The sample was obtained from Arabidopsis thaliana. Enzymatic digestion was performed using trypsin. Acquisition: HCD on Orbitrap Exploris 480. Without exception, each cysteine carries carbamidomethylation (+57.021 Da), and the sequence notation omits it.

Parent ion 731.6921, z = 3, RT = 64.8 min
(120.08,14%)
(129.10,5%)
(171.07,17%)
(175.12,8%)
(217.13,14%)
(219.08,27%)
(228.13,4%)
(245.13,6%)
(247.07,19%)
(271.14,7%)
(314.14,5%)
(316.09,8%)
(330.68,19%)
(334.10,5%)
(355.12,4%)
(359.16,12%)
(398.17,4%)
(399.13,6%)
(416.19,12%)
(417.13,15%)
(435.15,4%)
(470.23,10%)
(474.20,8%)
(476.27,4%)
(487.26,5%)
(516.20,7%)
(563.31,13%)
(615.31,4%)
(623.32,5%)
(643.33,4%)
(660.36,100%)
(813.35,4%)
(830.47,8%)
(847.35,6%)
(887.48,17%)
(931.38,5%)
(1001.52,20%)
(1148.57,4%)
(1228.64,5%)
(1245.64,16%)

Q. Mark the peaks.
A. 120.08 [Imm-F]; 175.12 [y1]; 217.13 [int(PF-CO)]; 219.08 [a2]; 228.13 [int(VQ)]; 245.13 [int(PF)]; 247.07 [b2]; 271.14 [int(NGV)]; 314.14 [int(QNA)]; 316.09 [b3-H2O]; 330.68 [y6++]; 334.10 [b3]; 359.16 [int(PFN)]; 416.19 [int(PFNG)]; 417.13 [b4-H2O]; 435.15 [b4]; 476.27 [y4]; 516.20 [b5-H2O]; 563.31 [y5]; 623.32 [y12++]; 643.33 [y6-NH3]; 660.36 [y6]; 830.47 [y8]; 847.35 [b8]; 887.48 [y9]; 1001.52 [y10]; 1245.64 [y12]

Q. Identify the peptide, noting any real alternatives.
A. DMSTVQNATPFNGVAPSTTVR
Conf.: 99%

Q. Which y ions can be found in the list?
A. y1, y4, y5, y6, y8, y9, y10 and y12.

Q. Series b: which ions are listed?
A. b2, b3, b4 and b8.

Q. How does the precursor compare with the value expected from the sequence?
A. The calculated m/z equals 731.6917; accordingly, the error equals +0.6 ppm.

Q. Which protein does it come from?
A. Nitrilase 1 (NIT1, P32961), residues 6 to 26 (shared; other genes: 1).